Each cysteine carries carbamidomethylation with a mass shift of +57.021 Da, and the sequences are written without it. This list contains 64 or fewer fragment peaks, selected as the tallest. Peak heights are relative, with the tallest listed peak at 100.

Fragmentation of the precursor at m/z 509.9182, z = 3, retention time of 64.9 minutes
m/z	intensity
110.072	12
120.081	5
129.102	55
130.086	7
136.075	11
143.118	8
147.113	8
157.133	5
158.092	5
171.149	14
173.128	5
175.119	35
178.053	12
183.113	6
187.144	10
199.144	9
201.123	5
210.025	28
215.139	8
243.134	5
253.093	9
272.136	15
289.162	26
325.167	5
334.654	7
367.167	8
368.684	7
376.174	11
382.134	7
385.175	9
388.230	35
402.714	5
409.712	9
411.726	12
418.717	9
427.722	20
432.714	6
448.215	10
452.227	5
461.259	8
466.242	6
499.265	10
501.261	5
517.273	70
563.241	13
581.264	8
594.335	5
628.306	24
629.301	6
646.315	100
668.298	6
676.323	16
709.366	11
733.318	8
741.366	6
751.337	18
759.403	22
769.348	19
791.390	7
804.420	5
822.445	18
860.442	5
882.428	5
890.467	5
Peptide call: AKDHESTLEEVNR
ID confidence: 98%
Modifications: none; Molecular formula: C62H102N20O25; Explained intensity: 57%; Bonds covered: 9 of 12; Precursor neutral mass: 1526.733 Da; Stretches of unproven order: A1-H4
What each peak is: {"y(1)": 175.119, "y(2)": 289.162, "y(3)": 388.230, "y(4)": 517.273, "y(5)": 646.315, "y(6)": 759.403, "y(7)": 860.442, "b(4)": 452.227, "b(5)": 581.264, "b(6)": 668.298, "b(6)++": 334.654, "b(7)": 769.348, "b(7)++": 385.175, "b(8)": 882.428, "y(1)-NH3": 158.092, "y(2)-NH3": 272.136, "y(4)-H2O": 499.265, "y(5)-H2O": 628.306, "b(2)-NH3": 183.113, "b(7)-H2O": 751.337, "b(7)-H2O++": 376.174, "b(8)-H2O++": 432.714, "internal TL-CO": 187.144, "internal TL": 215.139, "internal LE": 243.134, "internal DH": 253.093, "internal DHE": 382.134, "immonium H": 110.072}
Likely also present: VVLDKFSGR [z=2] - b(2) 199.144, y(4) 466.242, y(5) 594.335, y(6) 709.366, y(7) 822.445

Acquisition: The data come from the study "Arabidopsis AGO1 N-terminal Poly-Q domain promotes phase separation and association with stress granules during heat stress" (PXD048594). Organism(s): Arabidopsis thaliana. The sample: material: seedlings, GFP immunoprecipitate. Proteins were subjected to digestion with trypsin. Data were collected on Q Exactive Plus.